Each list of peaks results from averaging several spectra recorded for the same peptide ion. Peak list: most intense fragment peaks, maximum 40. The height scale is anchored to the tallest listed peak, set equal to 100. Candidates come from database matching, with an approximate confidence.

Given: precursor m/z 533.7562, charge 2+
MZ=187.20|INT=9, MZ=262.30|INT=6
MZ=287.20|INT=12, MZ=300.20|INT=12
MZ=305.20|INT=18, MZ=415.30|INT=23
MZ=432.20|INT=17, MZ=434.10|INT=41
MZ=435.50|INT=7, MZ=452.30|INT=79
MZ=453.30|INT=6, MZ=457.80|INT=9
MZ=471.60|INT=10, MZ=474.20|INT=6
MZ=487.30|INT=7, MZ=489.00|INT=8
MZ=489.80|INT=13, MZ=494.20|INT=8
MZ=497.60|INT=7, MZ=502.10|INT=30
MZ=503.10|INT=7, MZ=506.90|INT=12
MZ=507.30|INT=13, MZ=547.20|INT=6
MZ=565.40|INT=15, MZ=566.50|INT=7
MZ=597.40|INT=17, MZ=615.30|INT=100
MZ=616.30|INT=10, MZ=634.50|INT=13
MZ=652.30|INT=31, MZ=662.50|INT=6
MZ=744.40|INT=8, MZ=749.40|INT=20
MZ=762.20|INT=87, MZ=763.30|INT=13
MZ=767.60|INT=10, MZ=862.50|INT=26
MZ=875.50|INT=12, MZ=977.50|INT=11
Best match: GELDSLFNTA, secure
PTMs: none
Formula: C46H71N11O18
Calculated mass: 1065.4979 Da
Bonds covered: 7 of 9
From protein: Glutaredoxin-1 (grx1, O36032)
Protein positions: 92-101
Taxon: Schizosaccharomyces pombe
Matched peaks:
305.20 y3
452.30 y4
565.40 y5
652.30 y6
767.60 y7
187.20 b2
300.20 b3
415.30 b4
502.10 b5
615.30 b6
762.20 b7
977.50 b9
287.20 y3-H2O
547.20 y5-H2O
749.40 y7-H2O
862.50 y8-H2O
597.40 b6-H2O
744.40 b7-H2O
474.20 a5
453.30 y4 13C
503.10 b5 13C
566.50 y5 13C
616.30 b6 13C
763.30 b7 13C

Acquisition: Species sampled: Schizosaccharomyces pombe. The fragments were produced by CID. Fragments were measured at unit resolution, so match them within 0.5 m/z.